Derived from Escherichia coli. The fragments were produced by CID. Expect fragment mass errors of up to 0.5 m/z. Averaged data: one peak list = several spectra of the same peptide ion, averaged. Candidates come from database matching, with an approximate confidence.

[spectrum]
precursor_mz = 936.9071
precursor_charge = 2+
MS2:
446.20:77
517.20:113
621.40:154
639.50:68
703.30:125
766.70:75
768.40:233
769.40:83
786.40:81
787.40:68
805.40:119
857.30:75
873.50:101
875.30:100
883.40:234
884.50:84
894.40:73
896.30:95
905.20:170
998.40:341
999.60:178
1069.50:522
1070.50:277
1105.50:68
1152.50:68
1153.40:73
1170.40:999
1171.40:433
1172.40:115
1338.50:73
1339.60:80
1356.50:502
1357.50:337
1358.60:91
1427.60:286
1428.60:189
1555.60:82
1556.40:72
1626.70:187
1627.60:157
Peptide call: VM(ox)AQAWTADDFGSNESK - high, 99%
Modified residues: oxidation on M2; Chemical formula: C79H117N21O30S; Calculated monoisotopic mass: 1871.7996 Da; Intensity explained: 87%; Protein's organism: Escherichia coli
Ion assignments: 621.40 y6, 768.40 y7 +F, 883.40 y8 +D, 998.40 y9 +D, 1069.50 y10 +A, 1170.40 y11 +T, 1356.50 y12 +W, 1427.60 y13 +A, 1555.60 y14 +Q, 1626.70 y15 +A, 446.20 b4, 517.20 b5 +A, 703.30 b6 +W, 875.30 b8 +TA, 1105.50 b10 +DD, 1152.50 y11-H2O, 1153.40 y11-NH3, 1338.50 y12-H2O, 1339.60 y12-NH3, 786.40 b7-H2O, 857.30 b8-H2O, 769.40 y7 isotope, 884.50 y8 isotope, 999.60 y9 isotope, 1070.50 y10 isotope, 1171.40 y11 isotope, 1357.50 y12 isotope, 1428.60 y13 isotope, 1556.40 y14 isotope, 1627.60 y15 isotope